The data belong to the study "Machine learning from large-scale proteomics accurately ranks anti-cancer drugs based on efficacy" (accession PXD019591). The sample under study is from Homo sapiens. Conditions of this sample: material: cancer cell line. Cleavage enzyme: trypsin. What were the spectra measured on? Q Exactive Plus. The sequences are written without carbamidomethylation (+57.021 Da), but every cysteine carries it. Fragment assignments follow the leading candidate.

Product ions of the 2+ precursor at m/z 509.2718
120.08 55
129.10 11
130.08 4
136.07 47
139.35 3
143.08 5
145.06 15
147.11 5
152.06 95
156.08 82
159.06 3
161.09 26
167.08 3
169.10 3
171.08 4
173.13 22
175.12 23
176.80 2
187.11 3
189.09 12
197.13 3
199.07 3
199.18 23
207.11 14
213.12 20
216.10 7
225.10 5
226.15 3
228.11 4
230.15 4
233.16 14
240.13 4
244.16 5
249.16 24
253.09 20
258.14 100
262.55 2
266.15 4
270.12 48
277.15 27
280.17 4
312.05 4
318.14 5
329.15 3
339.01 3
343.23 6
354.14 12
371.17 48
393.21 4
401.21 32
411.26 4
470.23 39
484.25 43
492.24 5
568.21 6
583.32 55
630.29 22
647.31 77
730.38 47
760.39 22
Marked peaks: 156.08 = y1 +H | 270.12 = y2 +N | 371.17 = y3 +T | 484.25 = y4 +L | 647.31 = y5 +Y | 760.39 = y6 +I | 145.06 = b2 +SG | 258.14 = b3 +L | 253.09 = y2-NH3 | 354.14 = y3-NH3 | 630.29 = y5-NH3 | 240.13 = b3-H2O | 230.15 = a3 | 216.10 = int(TN) | 249.16 = int(IY-CO) | 277.15 = int(IY) | 492.24 = int(YLTN)
Potential peptides:
1) SGLIYLTNH: 99%
Monoisotopic mass: 1016.5291 Da
Error: -0.0 ppm
Matched intensity: 47%
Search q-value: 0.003
Protein's organism: Homo sapiens
Neutral mass: 1016.529 Da